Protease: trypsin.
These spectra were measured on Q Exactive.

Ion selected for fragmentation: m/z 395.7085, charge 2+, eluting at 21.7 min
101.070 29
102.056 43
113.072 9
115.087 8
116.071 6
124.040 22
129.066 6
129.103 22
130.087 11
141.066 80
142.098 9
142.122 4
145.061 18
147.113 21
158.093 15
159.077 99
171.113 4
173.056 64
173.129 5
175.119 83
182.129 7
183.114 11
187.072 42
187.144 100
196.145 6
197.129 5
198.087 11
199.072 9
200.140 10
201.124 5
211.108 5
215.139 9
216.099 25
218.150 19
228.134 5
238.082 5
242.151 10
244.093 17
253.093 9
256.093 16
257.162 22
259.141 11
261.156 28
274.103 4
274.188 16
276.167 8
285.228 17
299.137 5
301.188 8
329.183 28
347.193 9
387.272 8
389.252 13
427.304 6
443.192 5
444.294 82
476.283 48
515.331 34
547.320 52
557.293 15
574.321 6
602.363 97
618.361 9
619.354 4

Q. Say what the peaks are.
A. y1+ = 175.119, b2+ = 173.056, y5+ = 547.320, y4+ = 476.283, a3+ = 216.099, a2+ = 145.061, b3+ = 244.093, y1-NH3+ = 158.093, y3+ = 389.252, y2-NH3+ = 259.141, y6+ = 618.361, y2+ = 276.167

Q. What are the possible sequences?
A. DGAASLTR [secure, 99%]

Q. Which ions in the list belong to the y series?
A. y1, y2, y3, y4, y5 and y6.

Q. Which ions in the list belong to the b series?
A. b2 and b3.

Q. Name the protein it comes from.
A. Protein-glutamate methylesterase/protein-glutamine glutaminase (cheB, A0AA87NU91, Treponema medium), residues 328 to 335.